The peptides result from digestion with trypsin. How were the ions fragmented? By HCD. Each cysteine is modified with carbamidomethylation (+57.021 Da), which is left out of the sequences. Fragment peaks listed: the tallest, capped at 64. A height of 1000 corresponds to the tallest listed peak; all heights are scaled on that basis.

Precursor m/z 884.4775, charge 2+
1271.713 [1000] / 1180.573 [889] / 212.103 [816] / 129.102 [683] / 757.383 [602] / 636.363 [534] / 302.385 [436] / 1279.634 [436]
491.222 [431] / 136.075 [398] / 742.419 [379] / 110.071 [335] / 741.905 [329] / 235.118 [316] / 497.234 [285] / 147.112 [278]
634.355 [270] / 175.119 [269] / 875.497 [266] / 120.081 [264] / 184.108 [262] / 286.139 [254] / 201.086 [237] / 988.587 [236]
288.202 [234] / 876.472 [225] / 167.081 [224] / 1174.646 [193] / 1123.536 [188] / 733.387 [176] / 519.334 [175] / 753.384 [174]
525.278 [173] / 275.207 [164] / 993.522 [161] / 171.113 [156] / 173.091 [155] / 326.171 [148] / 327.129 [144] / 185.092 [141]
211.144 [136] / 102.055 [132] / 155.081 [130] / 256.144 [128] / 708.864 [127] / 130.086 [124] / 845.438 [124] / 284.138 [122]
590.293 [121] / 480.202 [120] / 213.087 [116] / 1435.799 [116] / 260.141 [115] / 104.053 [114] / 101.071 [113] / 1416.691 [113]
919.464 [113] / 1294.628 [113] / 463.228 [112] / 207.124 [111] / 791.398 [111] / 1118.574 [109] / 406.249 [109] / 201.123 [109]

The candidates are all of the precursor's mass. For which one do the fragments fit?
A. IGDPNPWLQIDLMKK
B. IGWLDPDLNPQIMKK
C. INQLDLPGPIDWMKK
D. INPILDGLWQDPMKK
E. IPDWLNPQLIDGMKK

Answer: A
The b and y ions that match come to 14 for A, 5 for B, 3 for C, 3 for D and 5 for E.

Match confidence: 0.99
Explained peaks:
m/z 1271.713: y10
m/z 129.102: y1-H2O
m/z 636.363: y10++
m/z 742.419: y12++ isotope
m/z 741.905: y12++
m/z 497.234: b5
m/z 147.112: y1
m/z 634.355: y5
m/z 875.497: y7
m/z 286.139: b3
m/z 988.587: y8
m/z 1174.646: y9
m/z 733.387: y12-NH3++
m/z 519.334: y4
m/z 753.384: internal PWLQID
m/z 525.278: internal PWLQ
m/z 275.207: y2
m/z 171.113: b2
m/z 327.129: internal DPN
m/z 130.086: y1-NH3
m/z 480.202: b5-NH3
m/z 104.053: M immonium
m/z 101.071: Q immonium
m/z 406.249: y3